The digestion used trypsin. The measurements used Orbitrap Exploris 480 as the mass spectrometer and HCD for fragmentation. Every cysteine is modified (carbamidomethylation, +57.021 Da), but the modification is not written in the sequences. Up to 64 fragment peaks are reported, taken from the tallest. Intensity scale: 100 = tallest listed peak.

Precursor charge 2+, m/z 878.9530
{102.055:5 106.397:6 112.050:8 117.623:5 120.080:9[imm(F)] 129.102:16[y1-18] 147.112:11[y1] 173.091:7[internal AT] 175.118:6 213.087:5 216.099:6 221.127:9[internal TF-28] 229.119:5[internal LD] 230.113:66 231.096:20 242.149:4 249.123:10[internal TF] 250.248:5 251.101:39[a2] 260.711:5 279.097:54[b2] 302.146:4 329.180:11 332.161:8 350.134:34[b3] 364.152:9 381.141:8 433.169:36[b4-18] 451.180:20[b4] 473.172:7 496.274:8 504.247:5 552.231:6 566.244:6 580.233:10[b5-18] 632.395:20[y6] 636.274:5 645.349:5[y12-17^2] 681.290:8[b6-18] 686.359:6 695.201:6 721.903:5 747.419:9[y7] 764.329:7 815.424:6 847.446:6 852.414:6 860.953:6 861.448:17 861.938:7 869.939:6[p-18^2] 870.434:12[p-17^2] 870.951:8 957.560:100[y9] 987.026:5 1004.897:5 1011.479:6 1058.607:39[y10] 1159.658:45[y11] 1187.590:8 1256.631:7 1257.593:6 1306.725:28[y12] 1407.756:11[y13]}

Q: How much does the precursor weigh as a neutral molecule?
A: 1755.891 Da. Working: subtract the proton mass 1.00728 from the m/z, then multiply by 2.

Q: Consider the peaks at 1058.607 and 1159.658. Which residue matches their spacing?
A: The observed gap, 101.051, agrees with the residue mass of threonine (T), 101.048.

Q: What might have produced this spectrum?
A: DYATFTTPLDGTTLLK [0.99]

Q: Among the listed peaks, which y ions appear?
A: y1, y6, y7, y9, y10, y11, y12 and y13.

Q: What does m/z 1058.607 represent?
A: m/z 1058.607 is y10: the last 10 residues (TPLDGTTLLK), charge 1+.